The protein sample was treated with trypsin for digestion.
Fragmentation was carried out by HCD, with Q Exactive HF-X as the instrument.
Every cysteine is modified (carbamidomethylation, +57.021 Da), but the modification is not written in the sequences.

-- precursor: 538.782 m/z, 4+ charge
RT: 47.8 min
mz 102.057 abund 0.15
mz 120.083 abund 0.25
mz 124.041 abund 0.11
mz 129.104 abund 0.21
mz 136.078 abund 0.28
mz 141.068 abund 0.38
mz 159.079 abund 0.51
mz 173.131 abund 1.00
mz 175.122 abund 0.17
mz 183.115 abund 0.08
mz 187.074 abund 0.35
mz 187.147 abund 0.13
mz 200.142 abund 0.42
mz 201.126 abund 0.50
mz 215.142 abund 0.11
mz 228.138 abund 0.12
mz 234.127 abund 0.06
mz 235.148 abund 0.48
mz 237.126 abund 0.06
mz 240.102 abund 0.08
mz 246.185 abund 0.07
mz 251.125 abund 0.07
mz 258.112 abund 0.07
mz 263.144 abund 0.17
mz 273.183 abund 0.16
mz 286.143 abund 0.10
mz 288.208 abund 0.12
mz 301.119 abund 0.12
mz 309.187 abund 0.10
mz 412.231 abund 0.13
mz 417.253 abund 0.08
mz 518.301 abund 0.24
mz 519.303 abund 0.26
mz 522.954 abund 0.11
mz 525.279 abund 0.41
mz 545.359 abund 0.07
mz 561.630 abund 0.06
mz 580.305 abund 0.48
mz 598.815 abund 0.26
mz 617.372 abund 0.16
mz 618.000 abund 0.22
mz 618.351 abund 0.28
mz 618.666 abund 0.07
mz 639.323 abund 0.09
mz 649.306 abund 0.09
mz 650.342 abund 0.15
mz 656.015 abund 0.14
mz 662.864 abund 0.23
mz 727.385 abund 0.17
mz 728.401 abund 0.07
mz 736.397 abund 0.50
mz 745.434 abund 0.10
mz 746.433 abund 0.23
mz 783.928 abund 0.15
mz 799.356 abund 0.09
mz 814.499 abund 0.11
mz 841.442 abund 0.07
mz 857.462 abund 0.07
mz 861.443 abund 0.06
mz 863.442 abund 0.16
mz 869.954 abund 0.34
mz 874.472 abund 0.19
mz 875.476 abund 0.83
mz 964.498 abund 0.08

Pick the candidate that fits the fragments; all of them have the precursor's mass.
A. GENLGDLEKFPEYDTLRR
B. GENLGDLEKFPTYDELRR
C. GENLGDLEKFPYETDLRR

Option A. Matched ions (b and y): 17 for A, 14 for B and 14 for C.

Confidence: 99%
What each peak is:
- y1, 175.122
- y4, 545.359
- y4++, 273.183
- y6++, 412.231
- y8++, 525.279
- y9++, 598.815
- y10++, 662.864
- y11++, 727.385
- y12++, 783.928
- y12+++, 522.954
- y13++, 841.442
- y14++, 869.954
- y14+++, 580.305
- y15+++, 618.000
- y16+++, 656.015
- b2, 187.074
- b3, 301.119
- y14-NH3++, 861.443
- a2, 159.079
- int. LGD, 286.143
- int. LEKF, 518.301
- immonium E, 102.057
- immonium F, 120.083
- immonium Y, 136.078